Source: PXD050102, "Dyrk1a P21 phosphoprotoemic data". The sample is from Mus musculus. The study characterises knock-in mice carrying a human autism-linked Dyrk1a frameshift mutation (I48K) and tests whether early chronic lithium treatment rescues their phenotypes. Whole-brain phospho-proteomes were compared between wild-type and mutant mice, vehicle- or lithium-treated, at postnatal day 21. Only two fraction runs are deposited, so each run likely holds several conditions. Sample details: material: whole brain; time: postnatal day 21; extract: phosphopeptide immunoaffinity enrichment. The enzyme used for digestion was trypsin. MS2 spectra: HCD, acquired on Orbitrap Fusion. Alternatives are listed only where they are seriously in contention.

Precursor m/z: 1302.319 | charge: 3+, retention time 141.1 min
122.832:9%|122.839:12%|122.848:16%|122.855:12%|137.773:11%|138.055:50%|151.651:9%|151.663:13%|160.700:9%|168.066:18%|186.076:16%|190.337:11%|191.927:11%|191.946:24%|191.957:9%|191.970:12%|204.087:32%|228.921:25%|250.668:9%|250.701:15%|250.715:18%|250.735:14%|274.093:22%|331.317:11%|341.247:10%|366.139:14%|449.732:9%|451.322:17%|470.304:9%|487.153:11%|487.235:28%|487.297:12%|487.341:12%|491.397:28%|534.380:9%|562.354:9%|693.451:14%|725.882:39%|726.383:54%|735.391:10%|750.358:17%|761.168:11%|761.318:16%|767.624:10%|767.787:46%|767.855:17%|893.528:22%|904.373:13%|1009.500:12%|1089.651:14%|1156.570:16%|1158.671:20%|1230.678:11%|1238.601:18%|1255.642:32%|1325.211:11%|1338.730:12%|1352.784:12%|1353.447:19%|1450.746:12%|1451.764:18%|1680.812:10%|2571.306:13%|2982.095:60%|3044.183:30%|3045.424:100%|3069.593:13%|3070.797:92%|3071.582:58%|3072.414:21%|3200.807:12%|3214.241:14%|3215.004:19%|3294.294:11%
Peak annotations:
451.322: y1
693.451: y3
725.882: y10++
726.383: y10++ 13C
893.528: y5
1009.500: b6
1089.651: y7
1156.570: b7
1158.671: y8-H3PO4
1238.601: b8-NH3
1255.642: b8
1352.784: y10-H3PO4
1450.746: y10
Candidate: (tmtpro)-AQTEM(ox)QFVNEEDLESLGAAAPPS(ph)PVAEELK(tmtpro) (confidence 90%)
Chemical formula: C154[13C]14H269N36[15N]4O61PS
Theoretical neutral mass: 3903.8986 Da
Bonds covered: 8 of 29
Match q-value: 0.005
Precursor neutral mass: 3903.935 Da